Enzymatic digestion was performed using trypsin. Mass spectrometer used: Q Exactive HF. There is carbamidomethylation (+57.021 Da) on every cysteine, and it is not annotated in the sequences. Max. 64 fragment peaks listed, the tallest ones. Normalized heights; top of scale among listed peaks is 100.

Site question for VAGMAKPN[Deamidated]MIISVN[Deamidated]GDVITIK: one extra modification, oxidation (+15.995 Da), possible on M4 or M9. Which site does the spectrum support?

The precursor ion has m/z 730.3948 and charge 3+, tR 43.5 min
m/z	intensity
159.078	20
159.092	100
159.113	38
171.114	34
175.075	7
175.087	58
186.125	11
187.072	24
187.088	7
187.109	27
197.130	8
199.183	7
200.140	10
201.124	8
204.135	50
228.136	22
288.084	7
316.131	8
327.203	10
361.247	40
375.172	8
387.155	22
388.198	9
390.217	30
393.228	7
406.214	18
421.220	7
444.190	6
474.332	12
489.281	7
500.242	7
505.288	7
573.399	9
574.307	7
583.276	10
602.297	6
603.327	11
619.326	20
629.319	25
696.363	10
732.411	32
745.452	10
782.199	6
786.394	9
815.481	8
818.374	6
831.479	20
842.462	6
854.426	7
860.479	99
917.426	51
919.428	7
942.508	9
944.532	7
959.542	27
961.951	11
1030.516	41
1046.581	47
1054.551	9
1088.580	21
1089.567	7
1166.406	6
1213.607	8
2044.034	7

M4 bears the modification, and the peptide is VAGM[Oxidation]AKPN[Deamidated]MIISVN[Deamidated]GDVITIK. A fit to b4 at 375.172, b6 at 574.307 and b8 at 786.394 is obtained with M4 and not with M9.

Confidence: 95%
Peaks accounted for: 361.25: y3, 474.33: y4, 573.40: y5, 745.45: y7, 860.48: y8, 959.54: y9, 1046.58: y10, 171.11: b2, 228.14: b3, 375.17: b4, 574.31: b6, 786.39: b8, 917.43: b9, 1030.52: b10, 842.46: y8-H2O, 1213.61: b12-NH3, 200.14: a3, 288.08: int(N[Deamidated]GD), 387.16: int(VN[Deamidated]GD)